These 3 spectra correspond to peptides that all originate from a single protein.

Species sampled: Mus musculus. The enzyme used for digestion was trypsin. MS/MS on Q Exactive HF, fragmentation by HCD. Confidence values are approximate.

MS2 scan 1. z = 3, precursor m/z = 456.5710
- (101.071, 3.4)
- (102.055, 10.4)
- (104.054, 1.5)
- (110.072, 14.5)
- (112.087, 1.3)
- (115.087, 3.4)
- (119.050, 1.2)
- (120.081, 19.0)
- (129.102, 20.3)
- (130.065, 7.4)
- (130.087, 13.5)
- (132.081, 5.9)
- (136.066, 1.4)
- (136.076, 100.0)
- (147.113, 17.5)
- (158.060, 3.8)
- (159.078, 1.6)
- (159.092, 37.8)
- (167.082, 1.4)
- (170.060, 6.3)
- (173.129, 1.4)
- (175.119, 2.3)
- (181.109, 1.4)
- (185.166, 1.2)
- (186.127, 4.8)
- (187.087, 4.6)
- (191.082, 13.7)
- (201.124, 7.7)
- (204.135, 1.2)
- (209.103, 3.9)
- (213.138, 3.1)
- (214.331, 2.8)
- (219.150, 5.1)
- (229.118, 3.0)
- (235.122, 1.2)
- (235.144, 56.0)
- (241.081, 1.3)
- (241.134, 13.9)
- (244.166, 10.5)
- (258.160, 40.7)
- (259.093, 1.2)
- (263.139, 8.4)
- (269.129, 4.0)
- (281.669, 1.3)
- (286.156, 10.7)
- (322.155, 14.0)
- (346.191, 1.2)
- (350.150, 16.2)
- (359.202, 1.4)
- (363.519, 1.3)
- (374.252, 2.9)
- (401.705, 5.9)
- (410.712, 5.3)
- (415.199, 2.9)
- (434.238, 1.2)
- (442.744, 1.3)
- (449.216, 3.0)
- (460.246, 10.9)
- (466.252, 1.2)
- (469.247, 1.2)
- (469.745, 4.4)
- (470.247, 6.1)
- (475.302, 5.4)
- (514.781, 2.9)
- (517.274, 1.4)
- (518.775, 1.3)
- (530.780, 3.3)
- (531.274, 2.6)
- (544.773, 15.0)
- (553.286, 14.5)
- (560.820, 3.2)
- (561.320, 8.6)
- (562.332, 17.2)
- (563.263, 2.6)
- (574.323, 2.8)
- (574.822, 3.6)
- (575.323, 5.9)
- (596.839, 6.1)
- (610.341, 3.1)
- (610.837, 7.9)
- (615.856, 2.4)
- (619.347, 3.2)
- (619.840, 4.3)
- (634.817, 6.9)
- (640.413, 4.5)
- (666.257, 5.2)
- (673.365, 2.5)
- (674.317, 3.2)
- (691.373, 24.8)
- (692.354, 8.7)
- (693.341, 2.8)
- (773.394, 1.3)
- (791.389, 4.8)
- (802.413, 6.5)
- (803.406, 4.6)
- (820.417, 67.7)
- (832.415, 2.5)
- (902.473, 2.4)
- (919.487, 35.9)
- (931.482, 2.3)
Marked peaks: y1 147.113; y3 374.252; y4 475.302; y5 562.332; y5++ 281.669; y6 691.373; y6++ 346.191; y7 820.417; y7++ 410.712; y8 919.487; y8++ 460.246; y9++ 553.286; y10++ 634.817; b2 263.139; b3 449.216; y1-H2O 129.102; y1-NH3 130.087; y6-H2O 673.365; y7-H2O 802.413; y7-H2O++ 401.705; y9-NH3++ 544.773; a2 235.144; internal VE-CO 201.124; internal VE 229.118; internal EE-H2O 241.081; internal WV-CO 258.160; internal EE 259.093; internal WV 286.156; internal YW-CO 322.155; internal YW 350.150; internal WVE 415.199; imm(E) 102.055; imm(R-NH3) 112.087; imm(Y) 136.076; imm(W) 159.092
Shortlist:
1) VYWVEESTARK - high

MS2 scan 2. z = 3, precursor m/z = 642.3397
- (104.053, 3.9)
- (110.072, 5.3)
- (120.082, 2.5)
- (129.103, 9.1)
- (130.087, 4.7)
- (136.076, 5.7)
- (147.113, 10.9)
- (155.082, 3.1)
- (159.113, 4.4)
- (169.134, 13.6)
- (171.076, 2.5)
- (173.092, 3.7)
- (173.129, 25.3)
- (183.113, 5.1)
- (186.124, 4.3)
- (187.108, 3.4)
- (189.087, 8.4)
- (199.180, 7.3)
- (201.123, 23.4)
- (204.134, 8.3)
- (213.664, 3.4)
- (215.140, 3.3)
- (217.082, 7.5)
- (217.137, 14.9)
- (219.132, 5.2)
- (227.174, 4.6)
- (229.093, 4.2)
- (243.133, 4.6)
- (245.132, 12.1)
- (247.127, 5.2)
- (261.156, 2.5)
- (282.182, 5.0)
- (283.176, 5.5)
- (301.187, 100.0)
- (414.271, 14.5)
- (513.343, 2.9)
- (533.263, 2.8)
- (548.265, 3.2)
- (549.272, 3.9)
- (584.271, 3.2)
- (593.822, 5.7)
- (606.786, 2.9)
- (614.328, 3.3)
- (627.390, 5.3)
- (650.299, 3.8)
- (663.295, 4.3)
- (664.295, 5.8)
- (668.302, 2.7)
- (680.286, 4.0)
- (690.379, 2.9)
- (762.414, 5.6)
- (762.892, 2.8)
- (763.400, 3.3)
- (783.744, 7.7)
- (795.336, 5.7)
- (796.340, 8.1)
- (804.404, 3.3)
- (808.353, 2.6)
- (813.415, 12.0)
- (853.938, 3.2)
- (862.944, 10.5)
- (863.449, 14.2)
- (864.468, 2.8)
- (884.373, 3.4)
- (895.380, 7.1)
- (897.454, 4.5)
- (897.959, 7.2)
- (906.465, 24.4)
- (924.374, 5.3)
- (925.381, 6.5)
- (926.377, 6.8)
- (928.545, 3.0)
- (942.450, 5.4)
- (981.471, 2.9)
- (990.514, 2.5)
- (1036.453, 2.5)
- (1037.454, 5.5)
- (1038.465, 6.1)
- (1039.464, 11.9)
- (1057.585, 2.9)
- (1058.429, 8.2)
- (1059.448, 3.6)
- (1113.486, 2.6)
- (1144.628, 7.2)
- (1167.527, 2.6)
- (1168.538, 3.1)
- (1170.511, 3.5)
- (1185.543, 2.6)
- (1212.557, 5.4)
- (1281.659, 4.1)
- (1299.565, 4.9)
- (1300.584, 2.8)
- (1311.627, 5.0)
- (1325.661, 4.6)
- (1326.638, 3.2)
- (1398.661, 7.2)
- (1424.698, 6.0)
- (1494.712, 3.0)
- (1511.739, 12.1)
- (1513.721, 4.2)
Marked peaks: y1 147.113; y2 204.134; y3 301.187; y4 414.271; y5 513.343; y6 627.390; y9 928.545; y10 1057.585; y11 1144.628; y14++ 762.892; y15++ 813.415; y16++ 862.944; y17++ 906.465; b2 201.123; b11 1185.543; b14 1511.739; y1-H2O 129.103; y1-NH3 130.087; y2-H2O 186.124; y2-NH3 187.108; y3-H2O 283.176; y16-H2O++ 853.938; y17-H2O++ 897.454; y17-NH3++ 897.959; b2-H2O 183.113; b3-H2O 282.182; b11-H2O 1167.527; b11-H2O++ 584.271; b14-NH3 1494.712; b15-NH3++ 804.404; a2 173.129; internal PG 155.082; internal ST-H2O 171.076; internal ST 189.087; internal TL 215.140; internal SE 217.082; imm(H) 110.072; y14++ M+1 763.400; y16++ M+1 863.449; b11-H2O M+1 1168.538
Shortlist:
1) ISVTNEHSESTLNVLPGK - high

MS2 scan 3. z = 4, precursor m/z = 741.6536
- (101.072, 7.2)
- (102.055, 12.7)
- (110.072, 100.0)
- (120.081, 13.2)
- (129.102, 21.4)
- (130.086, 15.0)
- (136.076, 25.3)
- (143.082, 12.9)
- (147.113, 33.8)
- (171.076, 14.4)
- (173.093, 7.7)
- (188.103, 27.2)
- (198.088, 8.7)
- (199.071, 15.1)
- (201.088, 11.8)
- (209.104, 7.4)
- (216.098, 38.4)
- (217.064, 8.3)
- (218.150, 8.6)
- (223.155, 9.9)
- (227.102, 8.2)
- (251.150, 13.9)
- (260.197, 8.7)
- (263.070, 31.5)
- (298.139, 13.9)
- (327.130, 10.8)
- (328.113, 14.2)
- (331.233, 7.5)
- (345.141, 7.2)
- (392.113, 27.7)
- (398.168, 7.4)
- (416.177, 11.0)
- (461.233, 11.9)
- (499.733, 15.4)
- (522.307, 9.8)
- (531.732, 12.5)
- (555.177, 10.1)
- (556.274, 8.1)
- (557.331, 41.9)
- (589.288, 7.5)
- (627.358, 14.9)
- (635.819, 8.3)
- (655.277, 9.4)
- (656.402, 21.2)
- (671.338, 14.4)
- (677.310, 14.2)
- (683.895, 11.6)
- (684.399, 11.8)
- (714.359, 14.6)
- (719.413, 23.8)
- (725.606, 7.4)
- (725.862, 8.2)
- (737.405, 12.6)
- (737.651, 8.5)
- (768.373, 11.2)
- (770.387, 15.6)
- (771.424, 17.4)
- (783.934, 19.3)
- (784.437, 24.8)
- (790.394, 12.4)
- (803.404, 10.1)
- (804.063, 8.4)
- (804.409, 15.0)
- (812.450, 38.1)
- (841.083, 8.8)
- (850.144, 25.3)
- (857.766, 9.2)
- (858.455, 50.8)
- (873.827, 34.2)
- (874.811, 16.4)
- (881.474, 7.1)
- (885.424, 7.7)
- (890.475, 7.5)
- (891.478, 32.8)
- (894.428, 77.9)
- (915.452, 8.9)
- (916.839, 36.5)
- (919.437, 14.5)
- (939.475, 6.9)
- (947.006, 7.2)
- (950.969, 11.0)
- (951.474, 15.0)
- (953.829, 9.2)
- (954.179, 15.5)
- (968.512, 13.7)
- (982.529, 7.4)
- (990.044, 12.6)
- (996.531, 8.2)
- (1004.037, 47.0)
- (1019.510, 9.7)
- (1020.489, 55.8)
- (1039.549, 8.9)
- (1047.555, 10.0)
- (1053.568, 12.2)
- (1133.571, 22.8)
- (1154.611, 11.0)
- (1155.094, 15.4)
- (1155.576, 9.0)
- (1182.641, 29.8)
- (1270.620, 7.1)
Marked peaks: y1 147.113; y2 260.197; y3 331.233; y5 557.331; y6 656.402; y7 771.424; y8 858.455; y12 1182.641; y15++ 783.934; y23+++ 812.450; y24+++ 850.144; y25+++ 873.827; y26+++ 916.839; b2 216.098; b3 345.141; b4 416.177; b16++ 891.478; b18++ 968.512; b19++ 1004.037; b20++ 1053.568; b22++ 1154.611; y1-H2O 129.102; y1-NH3 130.086; b2-H2O 198.088; b2-NH3 199.071; b3-H2O 327.130; b3-NH3 328.113; b4-H2O 398.168; a2 188.103; prec-NH3++++ 737.405; internal PEA 298.139; imm(E) 102.055; prec-NH3++++ M+1 737.651; y15++ M+1 784.437
Shortlist:
1) NTEAIGNEVTRLVRLDPGAVSDVPEAIK - high
Likely interfering peptide: M[+15.9949]DEYVASLHLPSFDAHLTELTDDQAK/4 at m/z 741.35, with y2 218.150; b2 263.070; b3 392.113; y4 461.233; b4 555.177; y6 677.310; y7 790.394; y8 919.437; y9 1020.489; y10 1133.571

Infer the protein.
Phosphatidylinositol 4-kinase alpha (Pi4ka, E9Q3L2).